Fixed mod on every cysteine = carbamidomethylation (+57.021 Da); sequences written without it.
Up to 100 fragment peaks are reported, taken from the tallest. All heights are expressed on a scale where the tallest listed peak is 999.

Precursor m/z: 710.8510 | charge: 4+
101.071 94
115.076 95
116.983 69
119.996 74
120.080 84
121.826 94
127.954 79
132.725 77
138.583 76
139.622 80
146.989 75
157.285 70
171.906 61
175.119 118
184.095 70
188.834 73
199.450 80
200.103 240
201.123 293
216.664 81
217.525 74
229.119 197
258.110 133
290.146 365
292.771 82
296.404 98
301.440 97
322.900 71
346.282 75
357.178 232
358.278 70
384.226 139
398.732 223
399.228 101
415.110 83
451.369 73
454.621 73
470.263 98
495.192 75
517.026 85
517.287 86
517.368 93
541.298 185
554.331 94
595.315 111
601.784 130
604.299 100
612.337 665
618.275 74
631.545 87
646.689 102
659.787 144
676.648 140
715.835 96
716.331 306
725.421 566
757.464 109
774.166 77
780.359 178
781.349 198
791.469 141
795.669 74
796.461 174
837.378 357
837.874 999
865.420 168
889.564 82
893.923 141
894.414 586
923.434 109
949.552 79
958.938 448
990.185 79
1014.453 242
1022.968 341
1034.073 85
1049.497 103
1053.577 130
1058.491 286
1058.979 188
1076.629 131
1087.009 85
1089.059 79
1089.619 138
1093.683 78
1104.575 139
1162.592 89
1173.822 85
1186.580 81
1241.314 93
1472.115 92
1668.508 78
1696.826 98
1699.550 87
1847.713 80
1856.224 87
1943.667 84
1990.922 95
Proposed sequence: VEQIAAIAQELNELDYHDAVNVN[Deamidated]DR - leaning, 80% / VEQIAAIAQELN[Deamidated]ELDYHDAVNVNDR - doubtful, 10% / VEQIAAIAQELNELDYHDAVN[Deamidated]VNDR - doubtful, 5%
Localization is not certain.
From protein: Alpha-actinin-2 (ACTN2, P35609); Species: Homo sapiens
What each peak is for the first candidate: 101.071 is imm Q, 175.119 is y1, 200.103 is int. AQ, 201.123 is a2, 229.119 is b2, 258.110 is int. EQ, 290.146 is y2, 357.178 is b3, 384.226 is int. QIAA, 470.263 is b4, 541.298 is b5, 595.315 is b6-17, 612.337 is b6, 659.787 is y11^2+, 716.331 is y12^2+, 725.421 is b7, 796.461 is b8, 837.874 is y14^2+, 894.414 is y15^2+, 958.938 is y16^2+, 1014.453 is y17-17^2+, 1022.968 is y17^2+, 1058.491 is y18^2+

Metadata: The sample derives from Homo sapiens. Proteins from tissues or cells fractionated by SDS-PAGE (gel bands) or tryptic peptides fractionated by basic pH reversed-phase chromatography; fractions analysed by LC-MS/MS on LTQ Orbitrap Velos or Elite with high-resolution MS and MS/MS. Proteins were cut into peptides with trypsin. Fragmentation mode: HCD.